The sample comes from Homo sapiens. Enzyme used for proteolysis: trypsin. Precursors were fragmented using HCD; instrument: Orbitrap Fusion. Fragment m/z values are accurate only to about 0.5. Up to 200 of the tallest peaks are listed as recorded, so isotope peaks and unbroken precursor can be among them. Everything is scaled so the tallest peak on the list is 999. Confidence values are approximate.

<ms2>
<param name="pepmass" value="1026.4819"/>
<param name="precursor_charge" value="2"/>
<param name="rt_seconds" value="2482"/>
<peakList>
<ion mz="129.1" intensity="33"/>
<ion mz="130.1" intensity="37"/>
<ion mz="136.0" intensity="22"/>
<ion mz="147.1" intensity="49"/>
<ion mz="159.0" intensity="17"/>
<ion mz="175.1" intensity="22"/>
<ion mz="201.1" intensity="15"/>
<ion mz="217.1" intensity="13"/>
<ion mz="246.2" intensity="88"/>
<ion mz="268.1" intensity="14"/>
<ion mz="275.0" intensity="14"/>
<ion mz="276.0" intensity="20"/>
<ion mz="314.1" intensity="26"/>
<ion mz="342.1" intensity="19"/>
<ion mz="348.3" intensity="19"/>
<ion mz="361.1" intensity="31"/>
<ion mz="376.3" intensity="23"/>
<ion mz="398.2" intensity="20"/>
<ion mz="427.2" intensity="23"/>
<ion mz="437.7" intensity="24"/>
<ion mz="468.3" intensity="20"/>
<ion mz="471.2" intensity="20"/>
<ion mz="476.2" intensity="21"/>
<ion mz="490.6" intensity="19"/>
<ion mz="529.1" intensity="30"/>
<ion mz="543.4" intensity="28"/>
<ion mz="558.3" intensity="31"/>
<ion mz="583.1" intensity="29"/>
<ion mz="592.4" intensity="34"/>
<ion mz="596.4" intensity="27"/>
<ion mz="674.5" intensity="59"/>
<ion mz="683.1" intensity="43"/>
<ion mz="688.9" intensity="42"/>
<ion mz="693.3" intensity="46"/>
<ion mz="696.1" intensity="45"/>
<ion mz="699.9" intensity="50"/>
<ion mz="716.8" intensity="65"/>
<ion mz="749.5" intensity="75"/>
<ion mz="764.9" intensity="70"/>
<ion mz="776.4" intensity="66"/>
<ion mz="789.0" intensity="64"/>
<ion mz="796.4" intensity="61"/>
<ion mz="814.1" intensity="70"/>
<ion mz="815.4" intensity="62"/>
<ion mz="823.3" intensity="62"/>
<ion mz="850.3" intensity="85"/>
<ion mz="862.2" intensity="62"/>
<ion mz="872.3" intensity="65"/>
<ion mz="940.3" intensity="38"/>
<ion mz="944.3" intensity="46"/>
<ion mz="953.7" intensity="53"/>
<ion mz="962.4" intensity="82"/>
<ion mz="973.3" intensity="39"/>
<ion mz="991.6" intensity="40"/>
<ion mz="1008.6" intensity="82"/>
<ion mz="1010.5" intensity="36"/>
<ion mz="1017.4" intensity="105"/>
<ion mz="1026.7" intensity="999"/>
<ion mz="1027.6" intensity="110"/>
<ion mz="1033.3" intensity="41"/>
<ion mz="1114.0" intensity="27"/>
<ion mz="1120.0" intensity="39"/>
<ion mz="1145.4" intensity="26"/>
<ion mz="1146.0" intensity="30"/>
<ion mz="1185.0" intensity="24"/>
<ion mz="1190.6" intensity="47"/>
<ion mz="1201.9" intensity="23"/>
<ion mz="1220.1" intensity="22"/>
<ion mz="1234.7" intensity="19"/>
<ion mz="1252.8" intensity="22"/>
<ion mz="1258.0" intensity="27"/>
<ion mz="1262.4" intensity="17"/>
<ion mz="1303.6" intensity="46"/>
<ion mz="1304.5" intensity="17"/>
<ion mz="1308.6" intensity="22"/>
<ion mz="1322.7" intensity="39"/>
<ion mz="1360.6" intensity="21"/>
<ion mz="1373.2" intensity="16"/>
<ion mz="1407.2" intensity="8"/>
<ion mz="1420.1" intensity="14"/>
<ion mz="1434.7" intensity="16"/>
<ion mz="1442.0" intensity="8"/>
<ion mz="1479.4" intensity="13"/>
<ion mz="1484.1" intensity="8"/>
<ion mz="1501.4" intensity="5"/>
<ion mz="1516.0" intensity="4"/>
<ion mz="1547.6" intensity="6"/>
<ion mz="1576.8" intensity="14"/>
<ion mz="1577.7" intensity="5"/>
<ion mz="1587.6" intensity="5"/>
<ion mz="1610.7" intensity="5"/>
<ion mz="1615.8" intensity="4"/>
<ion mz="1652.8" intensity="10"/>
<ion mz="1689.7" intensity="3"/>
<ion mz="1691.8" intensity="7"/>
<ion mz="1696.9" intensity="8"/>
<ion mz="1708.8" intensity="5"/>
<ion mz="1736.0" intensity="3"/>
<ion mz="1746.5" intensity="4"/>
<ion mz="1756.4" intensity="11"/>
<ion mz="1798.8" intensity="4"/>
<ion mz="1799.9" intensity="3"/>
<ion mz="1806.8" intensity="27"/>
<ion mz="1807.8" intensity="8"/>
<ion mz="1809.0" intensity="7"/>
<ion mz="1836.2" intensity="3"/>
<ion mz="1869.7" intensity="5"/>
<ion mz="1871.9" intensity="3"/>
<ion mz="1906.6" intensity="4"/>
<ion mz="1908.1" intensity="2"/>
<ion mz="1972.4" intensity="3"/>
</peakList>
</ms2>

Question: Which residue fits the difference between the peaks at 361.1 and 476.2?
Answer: The spacing of 115.1 matches aspartate (D), whose residue mass is 115.0.

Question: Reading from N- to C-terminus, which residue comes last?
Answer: Lysine, symbol K.

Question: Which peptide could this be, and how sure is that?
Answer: EGRQSGEAFVELGSEDDVK
Estimated probability: 99%

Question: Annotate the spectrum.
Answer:
m/z 129.1: y1-18
m/z 147.1: y1
m/z 159.0: a2
m/z 246.2: y2
m/z 361.1: y3
m/z 471.2: b4
m/z 476.2: y4
m/z 558.3: b5
m/z 749.5: y7
m/z 789.0: b15(2+)
m/z 815.4: b8
m/z 962.4: b9
m/z 991.6: y9
m/z 1017.4: prec-18(2+)
m/z 1190.6: b11
m/z 1303.6: b12
m/z 1304.5: b12 isotope
m/z 1308.6: y12
m/z 1360.6: b13
m/z 1576.8: b15
m/z 1577.7: b15 isotope
m/z 1806.8: b17
m/z 1807.8: b17 isotope